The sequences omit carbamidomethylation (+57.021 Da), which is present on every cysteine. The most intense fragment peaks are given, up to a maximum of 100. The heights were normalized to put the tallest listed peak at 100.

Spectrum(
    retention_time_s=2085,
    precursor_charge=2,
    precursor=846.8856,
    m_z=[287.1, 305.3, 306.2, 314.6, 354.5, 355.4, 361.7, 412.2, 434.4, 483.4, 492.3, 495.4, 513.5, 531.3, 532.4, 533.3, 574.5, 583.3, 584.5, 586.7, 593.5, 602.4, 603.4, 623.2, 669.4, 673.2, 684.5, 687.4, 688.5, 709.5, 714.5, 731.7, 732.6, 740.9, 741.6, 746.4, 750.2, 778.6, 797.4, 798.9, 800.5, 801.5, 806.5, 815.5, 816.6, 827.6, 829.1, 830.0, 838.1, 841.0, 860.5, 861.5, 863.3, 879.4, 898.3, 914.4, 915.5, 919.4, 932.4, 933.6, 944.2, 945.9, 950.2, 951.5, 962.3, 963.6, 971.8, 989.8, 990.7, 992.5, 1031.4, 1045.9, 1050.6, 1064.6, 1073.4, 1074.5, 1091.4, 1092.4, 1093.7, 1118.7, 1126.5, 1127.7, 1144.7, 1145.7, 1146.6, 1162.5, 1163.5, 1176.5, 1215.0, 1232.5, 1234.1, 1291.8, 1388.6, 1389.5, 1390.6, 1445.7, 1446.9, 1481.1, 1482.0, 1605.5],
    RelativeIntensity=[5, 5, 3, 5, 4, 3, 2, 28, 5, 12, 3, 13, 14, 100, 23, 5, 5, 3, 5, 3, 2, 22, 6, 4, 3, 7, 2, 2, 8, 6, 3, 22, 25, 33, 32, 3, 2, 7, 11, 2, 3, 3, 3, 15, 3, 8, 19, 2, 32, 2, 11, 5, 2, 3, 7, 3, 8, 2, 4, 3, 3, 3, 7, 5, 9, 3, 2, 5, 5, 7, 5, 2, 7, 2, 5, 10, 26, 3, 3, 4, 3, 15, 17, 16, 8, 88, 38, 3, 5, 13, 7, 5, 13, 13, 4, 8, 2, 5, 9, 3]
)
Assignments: 305.3 is y3, 434.4 is y4, 531.3 is y5, 602.4 is y6, 860.5 is y8, 495.4 is y9++, 1232.5 is y11, 740.9 is y13++, 797.4 is y14++, 962.3 is b8, 1091.4 is b9, 1162.5 is b10, 1388.6 is b12, 1445.7 is b13, 687.4 is b6-NH3, 815.5 is b7-H2O, 1073.4 is b9-H2O, 1074.5 is b9-NH3, 1144.7 is b10-H2O, 838.1 is prec-H2O++, 532.4 is y5 13C, 603.4 is y6 13C, 816.6 is b7-H2O 13C, 861.5 is y8 13C, 1092.4 is b9 13C, 1163.5 is b10 13C, 1389.5 is b12 13C, 1446.9 is b13 13C
Interpretation: VITM(+15.99)NEEEEAPEGKT (confidence 99%)
Molecular formula: C69H113N17O30S | Calculated monoisotopic mass: 1691.7560 Da | Error: +0.4 ppm | Explained intensity: 54% | Specificity: one end was not made by the enzyme | Order taken from the database: T3-M4, N5-E6, K14-T15

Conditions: Derived from Oncorhynchus mykiss. Recorded for this sample: material: egg; extract: 1% SDS lysate, in-gel trypsin digest. For digestion, trypsin was used. Note that the data were acquired on LTQ Orbitrap Elite with CID fragmentation. The fragment scans are low resolution (about ±0.5 m/z).